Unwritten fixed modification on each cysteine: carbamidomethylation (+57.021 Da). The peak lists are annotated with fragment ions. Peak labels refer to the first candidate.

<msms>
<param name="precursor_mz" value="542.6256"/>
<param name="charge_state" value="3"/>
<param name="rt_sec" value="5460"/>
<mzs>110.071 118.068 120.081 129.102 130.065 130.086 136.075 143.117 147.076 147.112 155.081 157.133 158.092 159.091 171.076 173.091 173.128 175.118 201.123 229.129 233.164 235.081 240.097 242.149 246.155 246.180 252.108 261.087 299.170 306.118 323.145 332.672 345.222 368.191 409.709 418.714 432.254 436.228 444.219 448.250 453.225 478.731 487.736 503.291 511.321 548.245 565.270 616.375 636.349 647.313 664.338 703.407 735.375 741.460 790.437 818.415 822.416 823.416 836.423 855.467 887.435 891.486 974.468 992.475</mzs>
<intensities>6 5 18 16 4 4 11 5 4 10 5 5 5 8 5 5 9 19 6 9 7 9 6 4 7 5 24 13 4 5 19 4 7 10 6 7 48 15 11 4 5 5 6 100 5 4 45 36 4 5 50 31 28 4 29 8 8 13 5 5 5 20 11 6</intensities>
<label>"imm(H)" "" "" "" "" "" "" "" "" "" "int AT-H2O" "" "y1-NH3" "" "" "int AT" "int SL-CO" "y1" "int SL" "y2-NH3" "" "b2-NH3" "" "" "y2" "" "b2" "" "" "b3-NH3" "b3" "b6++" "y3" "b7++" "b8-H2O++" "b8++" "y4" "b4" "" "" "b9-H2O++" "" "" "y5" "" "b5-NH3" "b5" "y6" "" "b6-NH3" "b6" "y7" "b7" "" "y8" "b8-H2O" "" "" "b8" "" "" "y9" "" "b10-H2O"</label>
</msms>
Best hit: NHALEVATSSLASVAR
Reliability: near certain
Modifications: none | Elemental formula: C68H116N22O24 | Monoisotopic mass: 1624.8533 Da | Explained intensity: 73% | Bond coverage: 14 of 15 | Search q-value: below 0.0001

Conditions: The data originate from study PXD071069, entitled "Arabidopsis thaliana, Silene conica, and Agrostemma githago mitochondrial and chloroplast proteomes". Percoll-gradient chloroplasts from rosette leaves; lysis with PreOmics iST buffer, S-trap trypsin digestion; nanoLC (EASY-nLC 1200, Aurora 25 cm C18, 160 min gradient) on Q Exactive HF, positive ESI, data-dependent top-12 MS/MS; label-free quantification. Sample details: organism: Arabidopsis thaliana; strain: Col-0; material: purified chloroplasts from rosette leaves; time: about 9 weeks after sowing; medium: potting mix, short day (10 h light); extract: PreOmics iST lysis, S-trap tryptic digest. Digestion was done with trypsin. Spectra were recorded on Q Exactive HF using HCD fragmentation.